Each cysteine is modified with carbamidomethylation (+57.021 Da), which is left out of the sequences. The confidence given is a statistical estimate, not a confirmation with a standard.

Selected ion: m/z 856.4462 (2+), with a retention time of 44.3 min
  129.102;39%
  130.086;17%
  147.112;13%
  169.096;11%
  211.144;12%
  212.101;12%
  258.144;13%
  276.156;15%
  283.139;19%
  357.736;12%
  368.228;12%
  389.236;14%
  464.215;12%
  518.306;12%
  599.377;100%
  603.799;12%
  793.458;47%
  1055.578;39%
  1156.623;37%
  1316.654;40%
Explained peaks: 147.112 = y(1) | 276.156 = y(2) | 389.236 = y(3) | 599.377 = y(5) | 793.458 = y(7) | 1055.578 = y(9) | 1156.623 = y(10) | 1316.654 = y(11) | 129.102 = y(1)-H2O | 130.086 = y(1)-NH3 | 258.144 = y(2)-H2O | 169.096 = int(PA) | 211.144 = int(PL) | 212.101 = int(GGP) | 283.139 = int(GGPA)
Shortlist:
- LGGPACTYVGHPLIEK [99%]
PTMs: only the fixed ones | Theoretical neutral mass: 1710.8763 Da | Error: +0.9 ppm | Bond coverage: 8 of 15 | Precursor neutral mass: 1710.878 Da | Stretches of unproven order: L1-A5, Y8-V9, G10-H11, P12-L13

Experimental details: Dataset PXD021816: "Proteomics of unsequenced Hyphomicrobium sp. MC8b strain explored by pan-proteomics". The biological source of the sample is Hyphomicrobium sp. MC8b. Conditions of this sample: strain: MC8b; material: cells; medium: mineral minimal medium; time: exponential phase; genome: PRJEB40967. Proteolytic enzyme: trypsin. Instrument | Q Exactive HF.